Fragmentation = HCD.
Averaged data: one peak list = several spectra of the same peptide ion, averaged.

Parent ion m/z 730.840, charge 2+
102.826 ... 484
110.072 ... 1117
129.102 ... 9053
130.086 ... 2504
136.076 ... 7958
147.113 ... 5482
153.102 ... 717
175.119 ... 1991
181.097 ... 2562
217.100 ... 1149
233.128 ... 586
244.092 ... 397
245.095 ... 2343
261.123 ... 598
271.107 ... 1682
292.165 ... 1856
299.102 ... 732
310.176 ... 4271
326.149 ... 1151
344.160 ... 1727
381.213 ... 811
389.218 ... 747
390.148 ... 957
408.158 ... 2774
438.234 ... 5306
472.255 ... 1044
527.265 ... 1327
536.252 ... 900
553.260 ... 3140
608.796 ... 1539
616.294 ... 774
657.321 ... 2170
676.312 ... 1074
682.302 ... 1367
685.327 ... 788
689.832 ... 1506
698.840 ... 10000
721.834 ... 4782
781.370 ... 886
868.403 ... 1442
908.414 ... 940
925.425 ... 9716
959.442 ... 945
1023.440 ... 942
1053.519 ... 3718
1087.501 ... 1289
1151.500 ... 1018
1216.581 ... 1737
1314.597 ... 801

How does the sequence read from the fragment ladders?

The precursor at m/z 730.840, charge 2+, has a neutral mass of 1459.665 Da.

y ions: C-terminus first, starting mass water plus a proton (19.018):
y1 147.113: +128.095 = K
y2 310.176: +163.063 = Y
y3 381.213: +71.037 = A
y4 438.234: +57.021 = G
y5 553.260: +115.026 = possibly D
y6 682.302: +129.042 = E
y7 781.370: +99.068 = V
y8 868.403: +87.033 = S
y9 925.425: +57.022 = G
y10 1053.519: +128.094 = K
y11 1216.581: +163.062 = Y
Taking the last y ion from MH+ leaves 244.09 = a mass that would fit M(+15.99) + P

b ladder, read from the N-terminal end, beginning with a proton (1.007):
b2 245.095: +244.088 = a mass that would fit D + E, or M(+15.99) + P
b3 408.158: +163.063 = Y
b4 536.252: +128.094 = K
b 908.414: +372.162 = possibly W + W
b 1023.440: +115.026 = possibly D
b 1151.500: +128.060 = a mass that would fit Q, or A + G
Subtracting water and the last b ion from MH+: 291.16 = a mass that would fit K + Y

Putting the steps together: [gap 244.088]YKGSVE[gap 115.026]GAYK. This is not a full sequence.

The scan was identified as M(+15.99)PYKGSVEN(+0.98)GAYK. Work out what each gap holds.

244.088: M(+15.99)P, 244.088 by calculation
115.026: N(+0.98), 115.027 by calculation
Peptide mass: 1459.665 Da (calculated).

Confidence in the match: very high, 99%
Identified fragments: y1 at 147.113, y2 at 310.176, y3 at 381.213, y4 at 438.234, y5 at 553.260, y6 at 682.302, y7 at 781.370, y8 at 868.403, y9 at 925.425, y10 at 1053.519, y10^2+ at 527.265, y11 at 1216.581, y11^2+ at 608.796, y12^2+ at 657.321, b2 at 245.095, b3 at 408.158, b4 at 536.252, b8 at 908.414, b9 at 1023.440, b11 at 1151.500, y1-H2O at 129.102, y1-NH3 at 130.086, y2-H2O at 292.165, b2-CH4SO at 181.097, b3-CH4SO at 344.160, b3-H2O at 390.148, b4-CH4SO at 472.255, b9-CH4SO at 959.442, b11-CH4SO at 1087.501, a2 at 217.100, precursor-CH4SO^2+ at 698.840, precursor-H2O^2+ at 721.834, internal-PY-CO at 233.128, internal-N(+0.98)GA at 244.092, internal-PY at 261.123, internal-PYK at 389.218, imm. Y at 136.076